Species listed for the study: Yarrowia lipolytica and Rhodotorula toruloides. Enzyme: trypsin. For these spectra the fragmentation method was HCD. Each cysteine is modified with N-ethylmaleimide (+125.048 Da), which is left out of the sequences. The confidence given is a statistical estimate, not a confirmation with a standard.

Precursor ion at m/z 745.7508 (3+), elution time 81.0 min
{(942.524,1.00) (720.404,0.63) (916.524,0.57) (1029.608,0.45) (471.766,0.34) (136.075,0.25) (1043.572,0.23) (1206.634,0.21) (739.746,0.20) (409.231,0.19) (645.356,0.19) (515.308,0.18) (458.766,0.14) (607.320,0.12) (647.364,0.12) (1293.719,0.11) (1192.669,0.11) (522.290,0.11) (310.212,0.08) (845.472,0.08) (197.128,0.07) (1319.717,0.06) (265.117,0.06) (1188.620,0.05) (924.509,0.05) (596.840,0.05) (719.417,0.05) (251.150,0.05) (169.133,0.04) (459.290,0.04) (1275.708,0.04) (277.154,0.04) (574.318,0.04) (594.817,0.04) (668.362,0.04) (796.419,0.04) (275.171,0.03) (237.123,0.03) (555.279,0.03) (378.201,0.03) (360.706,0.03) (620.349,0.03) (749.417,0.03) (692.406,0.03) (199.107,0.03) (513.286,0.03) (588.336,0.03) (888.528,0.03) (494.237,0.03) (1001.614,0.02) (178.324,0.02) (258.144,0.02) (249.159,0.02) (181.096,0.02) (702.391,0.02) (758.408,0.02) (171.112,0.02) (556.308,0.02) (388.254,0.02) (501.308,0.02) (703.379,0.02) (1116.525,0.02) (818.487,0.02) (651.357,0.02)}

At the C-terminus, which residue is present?
K, lysine.

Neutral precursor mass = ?
2234.231 Da = 3 × (m/z − 1.00728).

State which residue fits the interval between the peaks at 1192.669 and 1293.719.
A gap of 101.050 fits threonine (T), residue mass 101.048.

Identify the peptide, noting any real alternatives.
HLNELLPVIYTPTVGEAIQK (confidence 99%)

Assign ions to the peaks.
275.17: y2 +QK, 388.25: y3 +I, 459.29: y4 +A, 588.34: y5 +E, 645.36: y6 +G, 845.47: y8 +TV, 942.52: y9 +P, 471.77: y9^2, 1043.57: y10 +T, 522.29: y10^2, 1206.63: y11 +Y, 1319.72: y12 +I, 251.15: b2 +HL, 494.24: b4 +NE, 607.32: b5 +L, 720.40: b6 +L, 360.71: b6^2, 409.23: b7^2 +P, 916.52: b8 +V, 458.77: b8^2, 1029.61: b9 +I, 515.31: b9^2, 1192.67: b10 +Y, 596.84: b10^2, 1293.72: b11 +T, 647.36: b11^2, 258.14: y2-17, 513.29: y10-18^2, 1188.62: y11-18, 594.82: y11-18^2, 651.36: y12-18^2, 749.42: y14-18^2, 702.39: b6-18, 703.38: b6-17, 1275.71: b11-18, 692.41: a6, 888.53: a8, 1001.61: a9, 739.75: parent-18^3, 169.13: PV-28 internal, 171.11: TP-28 internal, 181.10: TP-18 internal, 197.13: PV internal, 199.11: TP internal, 237.12: YT-28 internal, 249.16: IY-28 internal, 265.12: YT internal, 277.15: IY internal, 310.21: LPV internal, 378.20: IYT internal, 555.28: PTVGEA internal, 136.08: imm(Y)

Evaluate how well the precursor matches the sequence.
The error is -0.2 ppm relative to the theoretical m/z of 745.7510.

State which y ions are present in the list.
y2, y3, y4, y5, y6, y8, y9, y10, y11 and y12.